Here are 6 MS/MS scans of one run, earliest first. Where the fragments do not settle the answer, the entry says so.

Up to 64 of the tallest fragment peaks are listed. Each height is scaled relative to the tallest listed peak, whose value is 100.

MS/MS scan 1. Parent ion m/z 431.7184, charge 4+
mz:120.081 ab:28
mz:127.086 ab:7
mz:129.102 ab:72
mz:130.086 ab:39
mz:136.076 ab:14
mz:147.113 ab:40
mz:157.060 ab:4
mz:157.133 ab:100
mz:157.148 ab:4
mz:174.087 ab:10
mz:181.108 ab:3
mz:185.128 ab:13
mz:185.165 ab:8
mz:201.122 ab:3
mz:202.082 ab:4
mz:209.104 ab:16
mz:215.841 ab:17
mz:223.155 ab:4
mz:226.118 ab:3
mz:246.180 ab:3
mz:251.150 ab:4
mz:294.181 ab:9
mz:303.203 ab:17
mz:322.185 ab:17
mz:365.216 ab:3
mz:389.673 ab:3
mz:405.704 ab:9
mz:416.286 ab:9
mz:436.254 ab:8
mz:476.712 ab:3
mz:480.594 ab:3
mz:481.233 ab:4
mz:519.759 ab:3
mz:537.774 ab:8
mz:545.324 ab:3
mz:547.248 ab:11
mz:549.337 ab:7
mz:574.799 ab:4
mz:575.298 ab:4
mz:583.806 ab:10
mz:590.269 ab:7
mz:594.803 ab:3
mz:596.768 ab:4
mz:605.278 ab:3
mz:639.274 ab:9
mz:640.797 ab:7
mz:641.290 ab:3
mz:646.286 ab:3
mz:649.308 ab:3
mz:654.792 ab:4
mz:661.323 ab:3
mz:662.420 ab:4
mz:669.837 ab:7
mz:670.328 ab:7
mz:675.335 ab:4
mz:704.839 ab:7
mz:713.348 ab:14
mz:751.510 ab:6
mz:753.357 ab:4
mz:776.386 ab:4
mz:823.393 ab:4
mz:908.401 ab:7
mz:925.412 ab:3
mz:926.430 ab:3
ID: AINSGDIKDLNELGVK with a calcium ion in place of two protons (+37.947 Da) (unlocalised)
How sure: 90%
Ion assignments:
mz:120.081 ab:28 ?
mz:127.086 ab:7 ?
mz:129.102 ab:72 y(1)-H2O
mz:130.086 ab:39 y(1)-NH3
mz:136.076 ab:14 ?
mz:147.113 ab:40 y(1)
mz:157.060 ab:4 ?
mz:157.133 ab:100 a(2)
mz:157.148 ab:4 ?
mz:174.087 ab:10 internal NS-CO
mz:181.108 ab:3 ?
mz:185.128 ab:13 b(2)
mz:185.165 ab:8 ?
mz:201.122 ab:3 ?
mz:202.082 ab:4 internal NS
mz:209.104 ab:16 ?
mz:215.841 ab:17 ?
mz:223.155 ab:4 ?
mz:226.118 ab:3 ?
mz:246.180 ab:3 y(2)
mz:251.150 ab:4 ?
mz:294.181 ab:9 ?
mz:303.203 ab:17 y(3)
mz:322.185 ab:17 ?
mz:365.216 ab:3 ?
mz:389.673 ab:3 ?
mz:405.704 ab:9 ?
mz:416.286 ab:9 y(4)
mz:436.254 ab:8 ?
mz:476.712 ab:3 b(9)++
mz:480.594 ab:3 ?
mz:481.233 ab:4 ?
mz:519.759 ab:3 ?
mz:537.774 ab:8 ?
mz:545.324 ab:3 y(5)
mz:547.248 ab:11 ?
mz:549.337 ab:7 ?
mz:574.799 ab:4 y(10)-H2O++
mz:575.298 ab:4 y(10)-NH3++
mz:583.806 ab:10 y(10)++
mz:590.269 ab:7 b(11)++
mz:594.803 ab:3 ?
mz:596.768 ab:4 ?
mz:605.278 ab:3 ?
mz:639.274 ab:9 ?
mz:640.797 ab:7 ?
mz:641.290 ab:3 ?
mz:646.286 ab:3 b(12)-NH3++
mz:649.308 ab:3 ?
mz:654.792 ab:4 b(12)++
mz:661.323 ab:3 y(12)-NH3++
mz:662.420 ab:4 ?
mz:669.837 ab:7 y(12)++
mz:670.328 ab:7 ?
mz:675.335 ab:4 ?
mz:704.839 ab:7 y(13)-NH3++
mz:713.348 ab:14 y(13)++
mz:751.510 ab:6 ?
mz:753.357 ab:4 ?
mz:776.386 ab:4 ?
mz:823.393 ab:4 ?
mz:908.401 ab:7 y(8)-NH3
mz:925.412 ab:3 ?
mz:926.430 ab:3 ?

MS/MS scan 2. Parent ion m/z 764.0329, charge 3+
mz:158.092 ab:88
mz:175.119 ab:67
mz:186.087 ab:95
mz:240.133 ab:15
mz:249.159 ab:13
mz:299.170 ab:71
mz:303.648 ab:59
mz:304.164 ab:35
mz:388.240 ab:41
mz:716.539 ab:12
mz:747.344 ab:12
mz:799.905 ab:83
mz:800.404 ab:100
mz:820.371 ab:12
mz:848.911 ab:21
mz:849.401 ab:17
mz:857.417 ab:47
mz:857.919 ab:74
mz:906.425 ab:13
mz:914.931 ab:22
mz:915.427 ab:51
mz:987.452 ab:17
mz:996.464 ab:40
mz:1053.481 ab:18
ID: NAIYDN[+0.9840]GNKVLSYYGNDGRR
How sure: 85%
Ion assignments:
mz:158.092 ab:88 a(2)
mz:175.119 ab:67 y(1)
mz:186.087 ab:95 b(2)
mz:240.133 ab:15 ?
mz:249.159 ab:13 ?
mz:299.170 ab:71 b(3)
mz:303.648 ab:59 ?
mz:304.164 ab:35 ?
mz:388.240 ab:41 y(3)
mz:716.539 ab:12 ?
mz:747.344 ab:12 ?
mz:799.905 ab:83 y(14)++
mz:800.404 ab:100 y(14)++ isotope
mz:820.371 ab:12 y(7)-NH3
mz:848.911 ab:21 y(15)-NH3++
mz:849.401 ab:17 ?
mz:857.417 ab:47 y(15)++
mz:857.919 ab:74 y(15)++ isotope
mz:906.425 ab:13 y(16)-NH3++
mz:914.931 ab:22 y(16)++
mz:915.427 ab:51 ?
mz:987.452 ab:17 y(17)-H2O++
mz:996.464 ab:40 y(17)++
mz:1053.481 ab:18 ?

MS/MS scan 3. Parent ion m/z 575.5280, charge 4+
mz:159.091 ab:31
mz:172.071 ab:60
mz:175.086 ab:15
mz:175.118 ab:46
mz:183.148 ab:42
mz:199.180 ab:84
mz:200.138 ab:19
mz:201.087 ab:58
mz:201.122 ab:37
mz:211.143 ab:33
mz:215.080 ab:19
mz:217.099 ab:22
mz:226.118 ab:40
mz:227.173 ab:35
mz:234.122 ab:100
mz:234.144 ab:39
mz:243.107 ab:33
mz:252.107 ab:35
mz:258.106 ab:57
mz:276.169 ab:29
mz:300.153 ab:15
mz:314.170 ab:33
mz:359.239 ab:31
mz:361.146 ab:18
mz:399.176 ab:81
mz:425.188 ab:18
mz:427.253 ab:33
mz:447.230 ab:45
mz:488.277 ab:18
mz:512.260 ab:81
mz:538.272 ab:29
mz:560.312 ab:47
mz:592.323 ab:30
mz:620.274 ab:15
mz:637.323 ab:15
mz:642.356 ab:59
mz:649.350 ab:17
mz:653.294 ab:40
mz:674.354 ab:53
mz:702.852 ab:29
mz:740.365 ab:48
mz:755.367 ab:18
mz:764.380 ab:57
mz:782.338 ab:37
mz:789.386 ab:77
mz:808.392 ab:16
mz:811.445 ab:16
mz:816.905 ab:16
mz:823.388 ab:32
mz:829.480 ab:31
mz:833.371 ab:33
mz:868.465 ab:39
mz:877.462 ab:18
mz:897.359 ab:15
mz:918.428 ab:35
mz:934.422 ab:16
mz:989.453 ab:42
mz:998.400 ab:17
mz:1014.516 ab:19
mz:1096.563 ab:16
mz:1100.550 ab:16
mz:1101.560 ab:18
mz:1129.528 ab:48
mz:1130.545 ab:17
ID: NFGNAYDIFKN[+0.9840]HIDNSTLSK
How sure: 85%
Ion assignments:
mz:159.091 ab:31 ?
mz:172.071 ab:60 ?
mz:175.086 ab:15 ?
mz:175.118 ab:46 ?
mz:183.148 ab:42 ?
mz:199.180 ab:84 ?
mz:200.138 ab:19 ?
mz:201.087 ab:58 ?
mz:201.122 ab:37 ?
mz:211.143 ab:33 ?
mz:215.080 ab:19 ?
mz:217.099 ab:22 ?
mz:226.118 ab:40 ?
mz:227.173 ab:35 ?
mz:234.122 ab:100 a(2)
mz:234.144 ab:39 y(2)
mz:243.107 ab:33 ?
mz:252.107 ab:35 ?
mz:258.106 ab:57 ?
mz:276.169 ab:29 ?
mz:300.153 ab:15 ?
mz:314.170 ab:33 ?
mz:359.239 ab:31 ?
mz:361.146 ab:18 ?
mz:399.176 ab:81 ?
mz:425.188 ab:18 ?
mz:427.253 ab:33 ?
mz:447.230 ab:45 ?
mz:488.277 ab:18 ?
mz:512.260 ab:81 ?
mz:538.272 ab:29 ?
mz:560.312 ab:47 ?
mz:592.323 ab:30 ?
mz:620.274 ab:15 ?
mz:637.323 ab:15 ?
mz:642.356 ab:59 ?
mz:649.350 ab:17 y(6)
mz:653.294 ab:40 ?
mz:674.354 ab:53 ?
mz:702.852 ab:29 y(12)++
mz:740.365 ab:48 ?
mz:755.367 ab:18 ?
mz:764.380 ab:57 y(7)
mz:782.338 ab:37 ?
mz:789.386 ab:77 ?
mz:808.392 ab:16 y(14)-NH3++
mz:811.445 ab:16 ?
mz:816.905 ab:16 y(14)++
mz:823.388 ab:32 ?
mz:829.480 ab:31 ?
mz:833.371 ab:33 ?
mz:868.465 ab:39 ?
mz:877.462 ab:18 y(8)
mz:897.359 ab:15 ?
mz:918.428 ab:35 ?
mz:934.422 ab:16 ?
mz:989.453 ab:42 ?
mz:998.400 ab:17 ?
mz:1014.516 ab:19 y(9)
mz:1096.563 ab:16 ?
mz:1100.550 ab:16 ?
mz:1101.560 ab:18 ?
mz:1129.528 ab:48 y(10)
mz:1130.545 ab:17 ?

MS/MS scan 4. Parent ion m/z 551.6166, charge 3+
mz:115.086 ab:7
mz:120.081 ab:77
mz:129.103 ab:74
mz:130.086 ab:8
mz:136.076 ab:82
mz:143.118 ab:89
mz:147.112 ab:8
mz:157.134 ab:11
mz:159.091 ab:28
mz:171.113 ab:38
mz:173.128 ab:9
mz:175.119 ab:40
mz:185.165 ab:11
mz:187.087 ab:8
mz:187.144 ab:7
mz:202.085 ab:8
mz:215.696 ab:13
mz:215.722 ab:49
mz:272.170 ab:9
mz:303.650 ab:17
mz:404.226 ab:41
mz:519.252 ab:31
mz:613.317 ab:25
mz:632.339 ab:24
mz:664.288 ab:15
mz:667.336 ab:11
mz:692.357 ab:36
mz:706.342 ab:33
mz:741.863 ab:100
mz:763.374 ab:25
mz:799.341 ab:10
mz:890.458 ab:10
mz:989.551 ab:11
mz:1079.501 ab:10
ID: AVAADVDILMIDTAGR + a sodium ion in place of a proton (+21.982 Da) (site open)
How sure: 90%
Ion assignments:
mz:115.086 ab:7 ?
mz:120.081 ab:77 ?
mz:129.103 ab:74 ?
mz:130.086 ab:8 ?
mz:136.076 ab:82 ?
mz:143.118 ab:89 a(2)
mz:147.112 ab:8 ?
mz:157.134 ab:11 ?
mz:159.091 ab:28 ?
mz:171.113 ab:38 b(2)
mz:173.128 ab:9 ?
mz:175.119 ab:40 y(1)
mz:185.165 ab:11 ?
mz:187.087 ab:8 ?
mz:187.144 ab:7 ?
mz:202.085 ab:8 ?
mz:215.696 ab:13 ?
mz:215.722 ab:49 ?
mz:272.170 ab:9 ?
mz:303.650 ab:17 ?
mz:404.226 ab:41 y(4)
mz:519.252 ab:31 y(5)
mz:613.317 ab:25 y(11)++
mz:632.339 ab:24 y(6)
mz:664.288 ab:15 b(7)
mz:667.336 ab:11 ?
mz:692.357 ab:36 ?
mz:706.342 ab:33 y(13)++
mz:741.863 ab:100 y(14)++
mz:763.374 ab:25 y(7)
mz:799.341 ab:10 ?
mz:890.458 ab:10 b(9)
mz:989.551 ab:11 y(9)
mz:1079.501 ab:10 ?

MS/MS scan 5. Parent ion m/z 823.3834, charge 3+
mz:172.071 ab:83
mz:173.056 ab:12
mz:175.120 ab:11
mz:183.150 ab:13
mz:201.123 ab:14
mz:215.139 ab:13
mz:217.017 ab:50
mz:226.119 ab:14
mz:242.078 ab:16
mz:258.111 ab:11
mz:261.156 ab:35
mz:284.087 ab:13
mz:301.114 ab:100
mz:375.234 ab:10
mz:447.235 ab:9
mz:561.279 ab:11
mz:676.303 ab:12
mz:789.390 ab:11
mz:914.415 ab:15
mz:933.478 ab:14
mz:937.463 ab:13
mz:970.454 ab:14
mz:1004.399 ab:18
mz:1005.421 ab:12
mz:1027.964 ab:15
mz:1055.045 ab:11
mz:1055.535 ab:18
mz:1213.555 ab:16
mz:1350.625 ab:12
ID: NGEIDINSFQHYNFLN[+0.9840]NWNK
How sure: 90%
Alternative assignments: NGEIDINSFQHYNFLNN[+0.9840]WNK, 10%
Too few site-determining ions to place the modification firmly.
Ion assignments (top candidate):
mz:172.071 ab:83 b(2)
mz:173.056 ab:12 ?
mz:175.120 ab:11 ?
mz:183.150 ab:13 ?
mz:201.123 ab:14 ?
mz:215.139 ab:13 ?
mz:217.017 ab:50 ?
mz:226.119 ab:14 ?
mz:242.078 ab:16 ?
mz:258.111 ab:11 ?
mz:261.156 ab:35 y(2)
mz:284.087 ab:13 b(3)-NH3
mz:301.114 ab:100 b(3)
mz:375.234 ab:10 ?
mz:447.235 ab:9 y(3)
mz:561.279 ab:11 y(4)
mz:676.303 ab:12 y(5)
mz:789.390 ab:11 y(6)
mz:914.415 ab:15 ?
mz:933.478 ab:14 ?
mz:937.463 ab:13 ?
mz:970.454 ab:14 y(15)++
mz:1004.399 ab:18 ?
mz:1005.421 ab:12 ?
mz:1027.964 ab:15 y(16)++
mz:1055.045 ab:11 ?
mz:1055.535 ab:18 ?
mz:1213.555 ab:16 y(9)
mz:1350.625 ab:12 y(10)

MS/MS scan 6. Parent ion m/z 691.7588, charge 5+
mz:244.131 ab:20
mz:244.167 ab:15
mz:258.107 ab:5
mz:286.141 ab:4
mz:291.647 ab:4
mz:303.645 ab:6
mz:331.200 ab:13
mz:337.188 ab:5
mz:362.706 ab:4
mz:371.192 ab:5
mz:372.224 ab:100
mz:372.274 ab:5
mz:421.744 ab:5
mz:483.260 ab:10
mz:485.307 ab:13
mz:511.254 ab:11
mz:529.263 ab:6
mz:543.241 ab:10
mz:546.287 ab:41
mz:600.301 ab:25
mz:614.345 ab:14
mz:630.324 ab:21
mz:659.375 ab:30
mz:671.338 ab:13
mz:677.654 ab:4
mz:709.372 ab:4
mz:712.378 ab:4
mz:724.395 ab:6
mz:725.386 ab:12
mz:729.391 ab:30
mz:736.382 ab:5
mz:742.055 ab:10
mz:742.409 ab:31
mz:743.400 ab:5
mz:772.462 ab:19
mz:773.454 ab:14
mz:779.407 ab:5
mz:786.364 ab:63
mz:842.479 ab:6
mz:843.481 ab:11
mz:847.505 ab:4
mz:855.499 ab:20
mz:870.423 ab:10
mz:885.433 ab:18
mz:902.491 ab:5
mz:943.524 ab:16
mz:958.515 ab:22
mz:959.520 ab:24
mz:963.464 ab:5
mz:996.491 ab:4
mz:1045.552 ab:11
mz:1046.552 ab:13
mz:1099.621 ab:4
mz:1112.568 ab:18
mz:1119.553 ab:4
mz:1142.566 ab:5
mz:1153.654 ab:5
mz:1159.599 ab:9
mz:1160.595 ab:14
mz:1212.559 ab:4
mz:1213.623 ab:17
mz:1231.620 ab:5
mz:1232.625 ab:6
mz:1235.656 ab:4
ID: KDPSTAADVFSLPHDQLGQLVDSGVIQEIPQK, carrying a sodium ion in place of a proton (+21.982 Da) at an undetermined site
How sure: 40%
Ion assignments:
mz:244.131 ab:20 b(2)
mz:244.167 ab:15 ?
mz:258.107 ab:5 internal QE
mz:286.141 ab:4 internal PST
mz:291.647 ab:4 b(6)-H2O++
mz:303.645 ab:6 ?
mz:331.200 ab:13 ?
mz:337.188 ab:5 ?
mz:362.706 ab:4 y(6)-H2O++
mz:371.192 ab:5 internal IQE
mz:372.224 ab:100 y(3)
mz:372.274 ab:5 ?
mz:421.744 ab:5 ?
mz:483.260 ab:10 ?
mz:485.307 ab:13 y(4)
mz:511.254 ab:11 b(5)-H2O
mz:529.263 ab:6 b(5)
mz:543.241 ab:10 internal PSTAAD
mz:546.287 ab:41 ?
mz:600.301 ab:25 b(6)
mz:614.345 ab:14 y(5)
mz:630.324 ab:21 ?
mz:659.375 ab:30 ?
mz:671.338 ab:13 b(7)
mz:677.654 ab:4 ?
mz:709.372 ab:4 y(19)+++
mz:712.378 ab:4 ?
mz:724.395 ab:6 y(6)-H2O
mz:725.386 ab:12 y(6)-NH3
mz:729.391 ab:30 ?
mz:736.382 ab:5 ?
mz:742.055 ab:10 ?
mz:742.409 ab:31 y(6)
mz:743.400 ab:5 ?
mz:772.462 ab:19 ?
mz:773.454 ab:14 ?
mz:779.407 ab:5 y(21)+++
mz:786.364 ab:63 b(8)
mz:842.479 ab:6 ?
mz:843.481 ab:11 ?
mz:847.505 ab:4 ?
mz:855.499 ab:20 y(7)
mz:870.423 ab:10 ?
mz:885.433 ab:18 b(9)
mz:902.491 ab:5 ?
mz:943.524 ab:16 ?
mz:958.515 ab:22 ?
mz:959.520 ab:24 ?
mz:963.464 ab:5 ?
mz:996.491 ab:4 ?
mz:1045.552 ab:11 ?
mz:1046.552 ab:13 ?
mz:1099.621 ab:4 ?
mz:1112.568 ab:18 b(21)-H2O++
mz:1119.553 ab:4 b(11)
mz:1142.566 ab:5 ?
mz:1153.654 ab:5 ?
mz:1159.599 ab:9 y(21)-H2O++
mz:1160.595 ab:14 ?
mz:1212.559 ab:4 ?
mz:1213.623 ab:17 y(11)
mz:1231.620 ab:5 ?
mz:1232.625 ab:6 b(12)
mz:1235.656 ab:4 ?

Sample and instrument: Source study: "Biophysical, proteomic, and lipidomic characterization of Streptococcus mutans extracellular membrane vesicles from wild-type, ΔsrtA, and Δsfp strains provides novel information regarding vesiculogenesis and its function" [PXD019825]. Taxon: Streptococcus mutans serotype C. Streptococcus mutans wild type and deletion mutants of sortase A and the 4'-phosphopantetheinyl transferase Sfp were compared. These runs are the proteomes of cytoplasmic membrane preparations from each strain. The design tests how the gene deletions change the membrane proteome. Recorded for this sample: material: cytoplasmic membrane; medium: Terleckyj defined medium; genotype: srtA deletion. Proteins were cut into peptides with trypsin. These spectra were measured on Q Exactive HF.